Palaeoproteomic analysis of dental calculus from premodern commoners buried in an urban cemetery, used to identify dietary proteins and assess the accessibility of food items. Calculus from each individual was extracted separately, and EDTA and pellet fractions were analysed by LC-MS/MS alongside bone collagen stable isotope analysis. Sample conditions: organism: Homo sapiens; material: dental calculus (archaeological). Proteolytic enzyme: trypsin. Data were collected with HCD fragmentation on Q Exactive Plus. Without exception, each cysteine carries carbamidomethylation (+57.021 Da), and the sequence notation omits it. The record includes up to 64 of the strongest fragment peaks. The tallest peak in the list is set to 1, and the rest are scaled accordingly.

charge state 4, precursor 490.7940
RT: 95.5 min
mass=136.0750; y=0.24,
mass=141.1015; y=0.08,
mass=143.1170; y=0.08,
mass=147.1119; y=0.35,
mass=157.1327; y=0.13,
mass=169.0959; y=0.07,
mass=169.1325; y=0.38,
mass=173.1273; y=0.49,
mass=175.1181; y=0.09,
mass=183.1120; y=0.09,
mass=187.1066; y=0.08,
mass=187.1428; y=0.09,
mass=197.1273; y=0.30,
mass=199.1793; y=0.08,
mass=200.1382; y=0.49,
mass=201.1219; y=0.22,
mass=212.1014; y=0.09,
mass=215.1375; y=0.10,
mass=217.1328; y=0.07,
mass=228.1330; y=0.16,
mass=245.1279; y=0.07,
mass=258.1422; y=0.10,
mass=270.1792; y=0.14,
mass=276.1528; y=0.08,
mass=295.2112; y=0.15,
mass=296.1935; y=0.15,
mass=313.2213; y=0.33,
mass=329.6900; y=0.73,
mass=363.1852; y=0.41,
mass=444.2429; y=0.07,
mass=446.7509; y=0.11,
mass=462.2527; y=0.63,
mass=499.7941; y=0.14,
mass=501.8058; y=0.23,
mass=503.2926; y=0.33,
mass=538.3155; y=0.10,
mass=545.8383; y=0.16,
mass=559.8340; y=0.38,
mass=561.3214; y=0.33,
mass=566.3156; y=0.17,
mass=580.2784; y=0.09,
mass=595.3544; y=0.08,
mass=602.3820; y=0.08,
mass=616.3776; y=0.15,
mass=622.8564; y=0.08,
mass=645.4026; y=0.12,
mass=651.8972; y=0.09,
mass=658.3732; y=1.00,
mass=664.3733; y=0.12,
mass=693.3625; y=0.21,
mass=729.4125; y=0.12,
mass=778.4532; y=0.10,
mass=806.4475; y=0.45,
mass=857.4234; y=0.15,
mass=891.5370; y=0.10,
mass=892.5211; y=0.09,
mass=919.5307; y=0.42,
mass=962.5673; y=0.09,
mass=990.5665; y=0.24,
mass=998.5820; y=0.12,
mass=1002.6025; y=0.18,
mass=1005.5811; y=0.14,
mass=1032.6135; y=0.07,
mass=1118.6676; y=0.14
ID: AKIPNPRDIILAPVVSEK
Match confidence: 99%
PTMs: none
Elemental formula: C89H154N24O25
Monoisotopic mass: 1959.1517 Da
Mass error: -2.4 ppm
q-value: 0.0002
Precursor neutral mass: 1959.147 Da
Peak identities: y6 (658.3732) | y6 2+ (329.6900) | y4 (462.2527) | b2 (200.1382) | y3 (363.1852) | b10 2+ (559.8340) | y1 (147.1119) | b3 (313.2213) | y5 (561.3214) | b9 2+ (503.2926) | b4-NH3 2+ (197.1273) | internal PNPRDI (693.3625) | b11 2+ (616.3776) | b3-H2O (295.2112) | b3-NH3 (296.1935) | b10 (1118.6676) | b9 (1005.5811) | y7 (729.4125) | b8 2+ (446.7509) | y2-H2O (258.1422) | b2-NH3 (183.1120) | b12 2+ (651.8972) | internal PN (212.1014) | internal PNPRD (580.2784) | y2 (276.1528) | internal AP-CO (141.1015) | internal VS (187.1066) | internal PRDII (595.3544) | internal AP (169.0959) | y4-H2O (444.2429)